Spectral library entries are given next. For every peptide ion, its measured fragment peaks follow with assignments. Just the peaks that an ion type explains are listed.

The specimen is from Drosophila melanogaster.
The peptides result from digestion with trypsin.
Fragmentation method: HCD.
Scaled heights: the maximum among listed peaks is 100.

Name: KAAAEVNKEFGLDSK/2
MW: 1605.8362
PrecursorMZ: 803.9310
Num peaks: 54
101.108 8 a1
129.103 81 y1-18
130.087 9 y1-17
143.082 10 int(AA)
147.114 18 y1
182.130 7 b2-18
183.114 5 b2-17
200.140 10 b2
201.088 6 int(AE)
216.135 14 y2-18
234.146 100 y2
253.167 9 b3-18
254.151 8 b3-17
271.177 17 b3
272.125 11 int(AAE)
314.220 5 a4
331.163 5 y3-18
342.215 19 b4
343.163 8 int(EVN)
349.172 30 y3
371.194 5 int(AAEV)
453.248 6 b5-18
462.258 8 y4
471.258 21 b5
519.281 24 y5
542.332 9 a6
570.327 22 b6
666.350 38 y6
668.843 9 y12(2+)
684.371 10 b7
687.358 17 b13(2+)
704.364 19 y13(2+)
730.875 6 b14(2+)
739.881 24 y14(2+)
777.386 9 y7-18
794.925 21 parent-18(2+)
795.411 32 parent-17(2+)
812.467 11 b8
923.493 28 y8
941.513 25 b9
1019.523 6 y9-18
1020.510 6 y9-17
1037.531 45 y9
1088.580 12 b10
1136.599 33 y10
1247.632 6 y11-18
1248.631 6 y11-18 M+1
1258.682 12 b12
1265.643 25 y11
1336.681 22 y12
1373.712 24 b13
1407.718 19 y13
1460.747 5 b14
1478.760 12 y14
Estimated probability: 0.99

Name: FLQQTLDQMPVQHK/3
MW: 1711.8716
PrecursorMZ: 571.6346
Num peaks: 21
101.072 23 immonium Q
104.054 19 immonium M
110.072 24 immonium H
120.082 85 immonium F
129.103 49 y1-18
130.087 16 y1-17
147.114 37 y1
233.166 60 a2
261.161 16 b2
266.162 12 y2-18
284.173 21 y2
325.189 8 int(PVQ)
389.220 8 b3
394.222 11 y3-18
412.231 10 y3
608.354 100 y5
618.330 8 b5
739.395 19 y6
850.429 9 y7-17
982.479 18 y8
1196.614 7 y10
Estimated probability: 0.99

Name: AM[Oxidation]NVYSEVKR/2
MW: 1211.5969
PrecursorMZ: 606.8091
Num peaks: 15
102.056 7 immonium E
136.076 14 immonium Y
155.082 12 b2-64
175.119 29 y1
219.081 31 b2
269.125 8 b3-64
303.215 7 y2
333.123 29 b3
404.198 14 a4
432.192 6 b4
531.326 6 y4
618.359 22 y5
781.422 100 y6
880.489 22 y7
994.536 56 y8
Estimated probability: 0.99

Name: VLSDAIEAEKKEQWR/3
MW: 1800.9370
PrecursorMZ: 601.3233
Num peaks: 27
157.134 6 int(AI-28)
175.120 9 y1
185.130 6 int(AI)
185.166 97 a2
201.124 4 int(LS)
203.067 6 int(SD)
213.161 32 b2
240.136 4 int(EK-18)
258.146 4 int(EK)
274.105 26 int(SDA)
361.200 4 y2
387.189 9 int(LSDA)
489.260 9 y3
537.791 8 y8(2+)
593.305 4 y9-18(2+)
618.302 14 y4
658.855 11 y10(2+)
694.374 16 y11(2+)
746.398 19 y5
751.888 11 y12(2+)
786.896 4 y13-17(2+)
795.404 100 y13(2+)
851.947 21 y14(2+)
874.495 15 y6
1003.537 13 y7
1074.574 21 y8
1203.618 22 y9
Estimated probability: 0.99